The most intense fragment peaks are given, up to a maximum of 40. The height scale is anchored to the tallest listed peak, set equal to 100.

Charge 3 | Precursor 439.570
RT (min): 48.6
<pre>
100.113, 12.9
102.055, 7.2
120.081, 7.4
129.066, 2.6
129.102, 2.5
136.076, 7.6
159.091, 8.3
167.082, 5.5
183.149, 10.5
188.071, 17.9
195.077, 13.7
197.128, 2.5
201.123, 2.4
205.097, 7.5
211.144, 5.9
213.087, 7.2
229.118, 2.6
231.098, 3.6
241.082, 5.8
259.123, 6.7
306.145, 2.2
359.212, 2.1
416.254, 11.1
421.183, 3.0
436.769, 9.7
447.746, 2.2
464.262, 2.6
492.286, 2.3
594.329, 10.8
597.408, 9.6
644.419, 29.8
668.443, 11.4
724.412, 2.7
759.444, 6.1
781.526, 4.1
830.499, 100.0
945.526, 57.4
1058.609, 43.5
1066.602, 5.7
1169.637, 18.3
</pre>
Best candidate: EELDLRRVTW 0.99
Mods: none
Share of listed intensity explained: 58%
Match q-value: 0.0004
From protein: Integrin beta-4 (ITGB4, P16144)
Observed mass: 1315.688 Da
Stretches of unproven order: R6-V8
Peak assignments:
102.055  a1
159.091  Imm-W
201.123  VT internal
205.097  y1
229.118  LD internal
231.098  a2
241.082  b2-H2O
306.145  y2
359.212  y5 2+
447.746  b7-H2O 2+
464.262  y7-H2O 2+
594.329  y9 2+
830.499  y6
945.526  y7
1058.609  y8
1169.637  y9-H2O

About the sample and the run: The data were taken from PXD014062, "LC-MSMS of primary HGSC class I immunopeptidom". Organism(s): Homo sapiens. The sample: material: ovarian tumor tissue; clinical group: high-grade serous ovarian carcinoma; extract: MHC class I immunoprecipitated peptides (W6/32). Enzyme field: none; sample not digested. Spectra were acquired on Q Exactive HF.